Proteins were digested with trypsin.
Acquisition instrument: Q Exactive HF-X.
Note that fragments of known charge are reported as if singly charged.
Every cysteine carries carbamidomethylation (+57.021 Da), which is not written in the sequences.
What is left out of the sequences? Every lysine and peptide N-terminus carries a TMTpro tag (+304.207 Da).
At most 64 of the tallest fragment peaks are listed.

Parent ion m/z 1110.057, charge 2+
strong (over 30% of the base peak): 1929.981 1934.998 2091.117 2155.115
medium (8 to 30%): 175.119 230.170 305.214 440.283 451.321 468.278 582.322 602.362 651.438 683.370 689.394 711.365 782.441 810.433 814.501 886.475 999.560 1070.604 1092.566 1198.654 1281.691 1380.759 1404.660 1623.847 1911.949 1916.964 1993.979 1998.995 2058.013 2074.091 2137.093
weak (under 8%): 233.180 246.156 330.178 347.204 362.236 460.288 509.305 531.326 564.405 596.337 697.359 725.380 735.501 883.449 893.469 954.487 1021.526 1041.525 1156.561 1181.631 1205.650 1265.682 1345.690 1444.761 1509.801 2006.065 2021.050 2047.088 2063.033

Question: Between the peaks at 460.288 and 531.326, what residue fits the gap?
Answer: That is a gap of 71.038, so it matches alanine (A) (residue mass 71.037).

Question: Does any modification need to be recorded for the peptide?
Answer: Yes, the peptide carries oxidation on M5 and oxidation on M10.

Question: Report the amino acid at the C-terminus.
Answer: R (arginine).

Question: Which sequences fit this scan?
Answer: {"YNEVM(ox)QALNM(ox)SAALTAR": 0.99}

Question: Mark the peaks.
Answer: 175.12 is y1; 246.16 is y2; 305.21 is intact tag; 330.18 is y3-NH3; 347.20 is y3; 440.28 is a1; 460.29 is y4; 468.28 is b1; 531.33 is y5; 582.32 is b2; 602.36 is y6; 683.37 is a3; 689.39 is y7; 711.37 is b3; 782.44 is a4; 810.43 is b4; 886.48 is y9-CH4SO; 893.47 is b5-CH4SO; 999.56 is y10-CH4SO; 1021.53 is b6-CH4SO; 1070.60 is y11-CH4SO; 1092.57 is b7-CH4SO; 1156.56 is b7; 1198.65 is y12-CH4SO; 1205.65 is b8-CH4SO; 1345.69 is y13-CH4SO; 1444.76 is y14-CH4SO

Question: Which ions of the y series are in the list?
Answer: y1, y2, y3, y4, y5, y6 and y7.

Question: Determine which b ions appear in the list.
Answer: b1, b2, b3, b4 and b7.

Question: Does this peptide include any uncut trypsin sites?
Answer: Missed sites: 0.

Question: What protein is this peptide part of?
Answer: Ryanodine receptor 2 (RYR2, Q92736), residues 1944 to 1960.